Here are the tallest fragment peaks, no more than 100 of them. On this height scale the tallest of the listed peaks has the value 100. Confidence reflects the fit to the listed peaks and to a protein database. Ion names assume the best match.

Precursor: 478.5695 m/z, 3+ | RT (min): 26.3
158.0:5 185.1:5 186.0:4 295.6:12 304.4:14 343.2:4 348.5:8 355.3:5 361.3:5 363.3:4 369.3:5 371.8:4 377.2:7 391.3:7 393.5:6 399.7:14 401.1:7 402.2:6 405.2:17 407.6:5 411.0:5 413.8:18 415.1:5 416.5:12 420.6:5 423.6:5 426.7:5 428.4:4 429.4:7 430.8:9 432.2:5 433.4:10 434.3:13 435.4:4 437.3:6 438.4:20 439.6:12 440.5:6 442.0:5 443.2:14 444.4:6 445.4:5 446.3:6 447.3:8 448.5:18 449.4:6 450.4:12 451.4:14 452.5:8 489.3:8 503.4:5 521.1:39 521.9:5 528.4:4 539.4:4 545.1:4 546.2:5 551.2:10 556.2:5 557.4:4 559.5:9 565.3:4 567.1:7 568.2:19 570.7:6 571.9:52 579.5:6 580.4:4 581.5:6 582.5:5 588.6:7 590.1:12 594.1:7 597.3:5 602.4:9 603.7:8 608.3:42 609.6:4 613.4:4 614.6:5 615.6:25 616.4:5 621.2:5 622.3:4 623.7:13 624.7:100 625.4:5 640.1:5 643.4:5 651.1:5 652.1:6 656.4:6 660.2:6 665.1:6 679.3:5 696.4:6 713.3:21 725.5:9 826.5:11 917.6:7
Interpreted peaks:
mz,ion
624.7,y11++
608.3,y6
521.1,y5
713.3,b6
568.2,y10++
448.5,b8-H2O++
413.8,b7++
304.4,y6++
295.6,y6-H2O++
826.5,b7
559.5,y10-H2O++
377.2,y3
Best hit: NALREEISGSSDR
Confidence: 99%
Next best: none
Mods: none
Elemental formula: C56H96N20O24
Calculated mass: 1432.6906 Da
Error: -2.8 ppm
Explained intensity: 32%
Cleavages seen: 6 of 12
Precursor neutral mass: 1432.687 Da
Residues the ladder does not order: N1-A2, R4-E6, G9-S10, S11-R13

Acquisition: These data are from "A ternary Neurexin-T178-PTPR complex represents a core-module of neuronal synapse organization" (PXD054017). The study covers Mus musculus and Rattus norvegicus. Sample details: material: brain membrane fraction; genotype: NRX3 knockout; treatment: affinity purification with anti-NRX3; method: Orbitrap Elite, CID top10. Enzymatic digestion was performed using trypsin. These are CID spectra. Fragment m/z values are accurate only to about 0.5.